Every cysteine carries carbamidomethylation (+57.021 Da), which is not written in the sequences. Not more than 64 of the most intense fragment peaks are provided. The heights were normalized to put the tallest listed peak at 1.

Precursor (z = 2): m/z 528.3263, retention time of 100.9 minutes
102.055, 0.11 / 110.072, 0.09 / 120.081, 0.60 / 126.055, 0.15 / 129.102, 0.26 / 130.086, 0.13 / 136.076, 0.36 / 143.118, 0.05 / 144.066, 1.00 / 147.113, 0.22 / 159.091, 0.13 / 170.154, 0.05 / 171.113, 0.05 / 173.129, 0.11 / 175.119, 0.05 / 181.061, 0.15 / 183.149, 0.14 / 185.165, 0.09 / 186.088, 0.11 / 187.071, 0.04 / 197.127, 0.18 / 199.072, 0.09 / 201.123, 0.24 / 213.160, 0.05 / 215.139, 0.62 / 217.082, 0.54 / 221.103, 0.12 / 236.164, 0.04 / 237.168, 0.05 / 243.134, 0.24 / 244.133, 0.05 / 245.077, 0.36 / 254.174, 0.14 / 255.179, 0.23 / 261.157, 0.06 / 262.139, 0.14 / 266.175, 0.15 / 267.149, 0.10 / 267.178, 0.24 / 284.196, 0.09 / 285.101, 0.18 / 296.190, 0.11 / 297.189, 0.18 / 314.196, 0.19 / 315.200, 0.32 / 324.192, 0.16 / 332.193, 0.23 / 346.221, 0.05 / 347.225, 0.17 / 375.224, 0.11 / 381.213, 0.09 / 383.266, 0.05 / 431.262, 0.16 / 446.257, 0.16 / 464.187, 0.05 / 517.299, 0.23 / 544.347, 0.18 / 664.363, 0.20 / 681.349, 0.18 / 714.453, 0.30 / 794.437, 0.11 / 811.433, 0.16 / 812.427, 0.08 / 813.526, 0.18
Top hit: ELVGLLVANK (almost certain, 99%)
Modifications: none | Molecular formula: C48H86N12O14 | Calculated monoisotopic mass: 1054.6386 Da | Precursor error: -0.6 ppm | Matched intensity: 27% | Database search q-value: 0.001 | Order taken from the database: E1-L2, G4-L5
Peak identities: 147.113 [y1]; 261.157 [y2]; 332.193 [y3]; 431.262 [y4]; 544.347 [y5]; 714.453 [y7]; 813.526 [y8]; 243.134 [b2]; 129.102 [y1-H2O]; 130.086 [y1-NH3]; 244.133 [y2-NH3]; 324.192 [b3-H2O]; 381.213 [b4-H2O]; 102.055 [a1]; 215.139 [a2]; 284.196 [GLL internal]; 383.266 [LVGL internal]

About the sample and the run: The peptides result from digestion with trypsin. Recorded with HCD fragmentation (instrument: Q Exactive HF).